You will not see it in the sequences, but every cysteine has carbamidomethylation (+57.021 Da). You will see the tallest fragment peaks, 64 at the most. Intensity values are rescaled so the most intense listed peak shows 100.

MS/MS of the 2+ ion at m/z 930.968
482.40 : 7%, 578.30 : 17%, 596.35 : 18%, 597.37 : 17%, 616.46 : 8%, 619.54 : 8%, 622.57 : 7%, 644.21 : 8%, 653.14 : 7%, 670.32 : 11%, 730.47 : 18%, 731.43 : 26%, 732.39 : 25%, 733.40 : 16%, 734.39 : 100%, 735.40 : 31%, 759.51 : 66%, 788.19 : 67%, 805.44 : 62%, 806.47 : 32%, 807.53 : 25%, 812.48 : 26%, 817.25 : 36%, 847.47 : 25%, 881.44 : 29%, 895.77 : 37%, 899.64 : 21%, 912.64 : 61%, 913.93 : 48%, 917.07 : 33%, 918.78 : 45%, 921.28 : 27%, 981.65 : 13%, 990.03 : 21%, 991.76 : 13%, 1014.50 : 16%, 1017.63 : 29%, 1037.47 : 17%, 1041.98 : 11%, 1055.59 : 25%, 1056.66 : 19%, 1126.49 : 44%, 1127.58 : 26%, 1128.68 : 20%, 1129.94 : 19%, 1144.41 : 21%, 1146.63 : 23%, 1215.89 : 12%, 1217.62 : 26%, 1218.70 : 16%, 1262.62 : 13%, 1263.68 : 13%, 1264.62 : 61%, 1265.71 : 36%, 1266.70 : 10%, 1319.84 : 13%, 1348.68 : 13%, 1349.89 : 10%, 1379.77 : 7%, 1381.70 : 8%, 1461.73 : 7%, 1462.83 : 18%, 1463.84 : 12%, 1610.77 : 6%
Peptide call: VEAVNMAEGIIHDTETK[+4.0251]
ID confidence: 0.99
Not ruled out: nothing close
Modifications: a SILAC label on K17 | Molecular formula: C78H125[2H]4N21O29S | Bonds covered: 11 of 16 | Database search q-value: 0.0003 | Order not shown by the fragments: A3-N5, G9-I10, T14-E15, T16-K17
Marked peaks:
y4	482.40
b6	644.21
y6	734.39
y6+i	735.40
b15²⁺	805.44
y15²⁺	817.25
y7	847.47
y16²⁺	881.44
b10	1014.50
y9	1017.63
y10	1146.63
y11	1217.62
y11+i	1218.70
b12	1264.62
b12+i	1265.71
y12	1348.68
b13	1379.77
y13 or b14-H2O	1462.83

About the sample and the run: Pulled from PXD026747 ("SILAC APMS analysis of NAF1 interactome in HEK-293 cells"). Material from Homo sapiens was analysed. Experimental condition: strain: Flp-In T-REx 293; material: cells; time: 3 h induction. Digestion was done with trypsin. MS used: LTQ Orbitrap Elite. The fragment scans are low resolution (about ±0.5 m/z).